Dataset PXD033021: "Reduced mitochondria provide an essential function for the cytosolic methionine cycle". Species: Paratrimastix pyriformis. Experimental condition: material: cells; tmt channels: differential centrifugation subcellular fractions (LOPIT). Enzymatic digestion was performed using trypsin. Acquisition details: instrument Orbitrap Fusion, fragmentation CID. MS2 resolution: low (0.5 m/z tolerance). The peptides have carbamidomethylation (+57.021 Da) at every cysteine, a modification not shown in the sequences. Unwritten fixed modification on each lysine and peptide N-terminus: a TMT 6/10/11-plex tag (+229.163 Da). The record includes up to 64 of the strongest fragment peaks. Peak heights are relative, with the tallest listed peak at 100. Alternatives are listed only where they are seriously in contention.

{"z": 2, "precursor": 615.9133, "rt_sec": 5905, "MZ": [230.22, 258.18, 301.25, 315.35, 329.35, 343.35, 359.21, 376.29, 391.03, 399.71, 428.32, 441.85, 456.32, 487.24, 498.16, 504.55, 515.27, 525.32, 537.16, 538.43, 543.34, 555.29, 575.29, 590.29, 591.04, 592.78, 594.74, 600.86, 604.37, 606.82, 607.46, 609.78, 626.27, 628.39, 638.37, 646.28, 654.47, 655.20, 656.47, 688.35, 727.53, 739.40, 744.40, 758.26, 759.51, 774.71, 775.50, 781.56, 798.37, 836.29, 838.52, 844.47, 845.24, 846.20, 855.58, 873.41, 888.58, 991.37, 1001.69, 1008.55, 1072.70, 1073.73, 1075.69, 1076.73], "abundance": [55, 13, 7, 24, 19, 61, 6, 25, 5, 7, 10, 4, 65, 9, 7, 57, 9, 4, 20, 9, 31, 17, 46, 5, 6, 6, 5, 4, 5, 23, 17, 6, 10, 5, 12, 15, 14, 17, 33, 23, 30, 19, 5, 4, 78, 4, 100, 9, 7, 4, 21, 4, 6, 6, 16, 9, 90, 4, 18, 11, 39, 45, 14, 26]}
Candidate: LISLAQK
Conf.: high
Modified residues: only the fixed ones | Calculated mass: 1229.8113 Da | Mass error: +0.6 ppm | Bond coverage: 6 of 6 | Source protein: Syntaxin 16 (PAPYR_8240, A0ABQ8UCJ2) | Protein positions: 404-410 | Protein's organism: Paratrimastix pyriformis | Neutral mass: 1229.812 Da | Order taken from the database: none
Explained peaks: y1 +K at 376.29, y2 +Q at 504.55, y3 +A at 575.29, y4 +L at 688.35, y5 +S at 775.50, y6 +I at 888.58, b1 +L at 343.35, b2 +I at 456.32, b3 +S at 543.34, b4 +L at 656.47, b5 +A at 727.53, b6 +Q at 855.58, y1-NH3 at 359.21, y2-NH3 at 487.24, b3-H2O at 525.32, b4-H2O at 638.37, b6-NH3 at 838.52, a1 at 315.35, a2 at 428.32, a3 at 515.27, a4 at 628.39, parent-H2O²⁺ at 606.82